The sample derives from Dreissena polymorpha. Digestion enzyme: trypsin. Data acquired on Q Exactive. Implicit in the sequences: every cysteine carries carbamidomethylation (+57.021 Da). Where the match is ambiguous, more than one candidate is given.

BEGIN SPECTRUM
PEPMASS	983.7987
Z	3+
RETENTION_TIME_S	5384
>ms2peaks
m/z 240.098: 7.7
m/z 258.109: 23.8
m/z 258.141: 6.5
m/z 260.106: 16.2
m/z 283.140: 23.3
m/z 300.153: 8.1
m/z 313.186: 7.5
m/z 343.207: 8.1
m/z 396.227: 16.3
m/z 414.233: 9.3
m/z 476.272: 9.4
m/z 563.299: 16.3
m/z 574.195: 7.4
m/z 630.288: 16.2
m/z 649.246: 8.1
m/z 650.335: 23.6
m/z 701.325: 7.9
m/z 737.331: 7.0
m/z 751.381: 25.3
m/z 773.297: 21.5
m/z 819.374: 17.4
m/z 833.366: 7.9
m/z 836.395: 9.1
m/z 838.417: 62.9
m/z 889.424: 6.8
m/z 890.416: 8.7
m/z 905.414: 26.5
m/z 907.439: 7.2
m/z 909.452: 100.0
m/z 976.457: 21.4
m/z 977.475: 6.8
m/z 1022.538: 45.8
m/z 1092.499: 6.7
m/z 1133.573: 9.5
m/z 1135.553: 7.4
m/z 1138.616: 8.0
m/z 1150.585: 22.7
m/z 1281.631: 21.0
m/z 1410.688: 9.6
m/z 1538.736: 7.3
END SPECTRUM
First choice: EK(carb)LCYVALDFEQEMQIASTSSSLEK (0.90)
Modified residues: carbamylation on K2
Precursor error: -1.4 ppm
Protein match: Actin (DPMN_090958, A0A9D4QYS5)
Position in protein: 215-239
Taxon: Dreissena polymorpha
Precursor neutral mass: 2948.374 Da
Stretches of unproven order: E1-L3, C4-Y5, L8-D9, F10-E11, S22-K25
Fragment assignments: 240.098 EQ-H2O internal; 258.109 EQ internal; 258.141 y2-H2O; 260.106 MQ internal; 283.140 b2-H2O; 300.153 ALD internal; 313.186 QIA internal; 396.227 b3-H2O; 414.233 b3; 476.272 y4; 563.299 y5; 650.335 y6; 737.331 b5; 751.381 y7; 819.374 b6-NH3; 836.395 b6; 838.417 y8; 889.424 b7-H2O; 890.416 b7-NH3; 907.439 b7; 909.452 y9; 1022.538 y10; 1133.573 y11-NH3; 1135.553 b9; 1150.585 y11; 1281.631 y12; 1410.688 y13; 1538.736 y14